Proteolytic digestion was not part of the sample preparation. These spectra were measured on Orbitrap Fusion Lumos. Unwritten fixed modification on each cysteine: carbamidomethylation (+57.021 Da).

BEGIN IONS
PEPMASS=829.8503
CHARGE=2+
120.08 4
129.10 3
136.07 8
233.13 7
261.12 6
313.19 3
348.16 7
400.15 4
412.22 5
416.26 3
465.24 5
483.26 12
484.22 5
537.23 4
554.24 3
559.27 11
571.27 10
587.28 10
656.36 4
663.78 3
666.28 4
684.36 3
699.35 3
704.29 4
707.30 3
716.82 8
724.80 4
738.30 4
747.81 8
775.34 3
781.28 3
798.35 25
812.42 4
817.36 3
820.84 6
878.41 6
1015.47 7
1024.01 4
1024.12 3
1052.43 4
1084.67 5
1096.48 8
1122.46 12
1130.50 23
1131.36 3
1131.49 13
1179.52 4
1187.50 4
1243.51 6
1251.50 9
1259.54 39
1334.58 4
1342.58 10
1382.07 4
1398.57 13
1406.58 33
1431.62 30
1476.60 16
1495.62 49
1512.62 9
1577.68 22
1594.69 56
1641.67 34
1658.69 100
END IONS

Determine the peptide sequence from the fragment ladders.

Since the precursor at m/z 829.8503 has charge 2+, its neutral mass is 1657.686 Da.

Here is the y series, read from the C-terminus and starting from water plus a proton (19.018):
y 400.15: +381.13 = a stretch of undetermined residues
y 781.28: +381.13 = a stretch of undetermined residues
y 1122.46: +341.18 = a stretch of undetermined residues
y 1251.50: +129.04 = E
y 1398.57: +147.07 = F
y 1495.62: +97.05 = P
Step from the last y ion to MH+: 163.07 = Y

b ladder as read from the N-terminus, with a proton (1.007) as the base:
b2 261.12: +260.11 = perhaps L/I + M(+15.99), or P + Y (order unknown)
b4 537.23: +276.11 = perhaps E + F (order unknown)
b 878.41: +341.18 = a stretch of undetermined residues
b 1015.47: +137.06 = H
b 1130.50: +115.03 = D
b 1259.54: +129.04 = E
b 1406.58: +147.04 = M(+15.99)
Going from the last b ion to the whole peptide (MH+ minus water): 234.10 = perhaps A + Y, or F + S, or H + P (order unknown)

That gives YPFE<341.18>HDEM[Oxidation]<234.10>; these steps do not settle the rest.

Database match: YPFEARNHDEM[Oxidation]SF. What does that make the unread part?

341.18: ARN, 341.181 by calculation
234.10: SF, 234.100 by calculation
The whole peptide comes to 1657.683 Da, against 1657.686 measured.

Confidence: 0.99
Ion assignments: 120.08: imm F | 136.07: imm Y | 233.13: a2 | 261.12: b2 | 348.16: internal FEA | 400.15: y3 | 537.23: b4 | 738.30: b12-H2O++ | 781.28: y6 | 820.84: parent-H2O++ | 878.41: b7 | 1015.47: b8 | 1122.46: y9 | 1130.50: b9 | 1187.50: y10-CH4SO | 1251.50: y10 | 1259.54: b10 | 1342.58: b11-CH4SO | 1398.57: y11 | 1406.58: b11 | 1431.62: y12-CH4SO | 1495.62: y12 | 1658.69: parent